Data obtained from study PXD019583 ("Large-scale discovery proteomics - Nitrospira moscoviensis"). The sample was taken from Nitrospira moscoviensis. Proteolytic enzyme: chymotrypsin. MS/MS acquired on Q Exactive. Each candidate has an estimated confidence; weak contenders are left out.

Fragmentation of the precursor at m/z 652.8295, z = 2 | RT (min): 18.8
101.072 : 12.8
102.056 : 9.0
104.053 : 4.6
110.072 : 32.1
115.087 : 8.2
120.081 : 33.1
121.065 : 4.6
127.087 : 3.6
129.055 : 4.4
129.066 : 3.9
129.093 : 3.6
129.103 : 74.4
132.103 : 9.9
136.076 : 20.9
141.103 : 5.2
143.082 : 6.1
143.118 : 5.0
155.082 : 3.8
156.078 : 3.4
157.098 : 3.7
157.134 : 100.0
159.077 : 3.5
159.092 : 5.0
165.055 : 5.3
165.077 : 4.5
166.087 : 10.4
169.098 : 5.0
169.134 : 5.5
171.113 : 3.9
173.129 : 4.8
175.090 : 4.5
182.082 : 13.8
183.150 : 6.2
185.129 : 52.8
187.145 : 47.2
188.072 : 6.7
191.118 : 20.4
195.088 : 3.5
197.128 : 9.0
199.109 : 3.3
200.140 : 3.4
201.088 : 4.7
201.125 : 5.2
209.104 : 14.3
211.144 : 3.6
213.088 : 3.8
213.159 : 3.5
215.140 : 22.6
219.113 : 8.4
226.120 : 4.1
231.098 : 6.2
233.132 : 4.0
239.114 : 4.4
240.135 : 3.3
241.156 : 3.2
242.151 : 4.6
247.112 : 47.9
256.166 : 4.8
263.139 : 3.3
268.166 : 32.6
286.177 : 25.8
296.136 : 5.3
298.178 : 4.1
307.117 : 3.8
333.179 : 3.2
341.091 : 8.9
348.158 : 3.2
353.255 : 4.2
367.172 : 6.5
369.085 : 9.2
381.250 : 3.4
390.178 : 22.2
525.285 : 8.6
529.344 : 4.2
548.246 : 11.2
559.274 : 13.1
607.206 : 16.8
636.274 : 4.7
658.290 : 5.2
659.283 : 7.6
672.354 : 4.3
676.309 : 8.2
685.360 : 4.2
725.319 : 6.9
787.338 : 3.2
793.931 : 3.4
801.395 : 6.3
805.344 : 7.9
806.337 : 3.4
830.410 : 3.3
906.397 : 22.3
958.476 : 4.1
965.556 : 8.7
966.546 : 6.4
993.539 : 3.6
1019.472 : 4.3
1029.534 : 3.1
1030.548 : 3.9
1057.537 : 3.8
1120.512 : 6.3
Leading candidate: AITLTEQGTHAY (secure)
Theoretical neutral mass: 1303.6408 Da
Error: +2.8 ppm
Matched intensity: 39%
Cleavages seen: 8 of 11
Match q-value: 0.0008
Protein match: Uncharacterized protein (NITMOv2_1456, A0A0K2GAA6)
Position in protein: 42-53
Protein's organism: Nitrospira moscoviensis
Observed mass: 1303.644 Da
Specificity: one end was not made by the enzyme
Residues whose order the peaks leave open: A1-I2, G8-T9, H10-A11
Ions assigned: 101.072 (Imm-Q); 102.056 (Imm-E); 110.072 (Imm-H); 136.076 (Imm-Y); 157.134 (a2); 182.082 (y1); 185.129 (b2); 268.166 (b3-18); 286.177 (b3); 296.136 (internal GTH); 367.172 (internal GTHA); 381.250 (b4-18); 390.178 (y3); 548.246 (y5); 658.290 (y6-18); 659.283 (y6-17); 676.309 (y6); 787.338 (y7-18); 805.344 (y7); 906.397 (y8); 1019.472 (y9)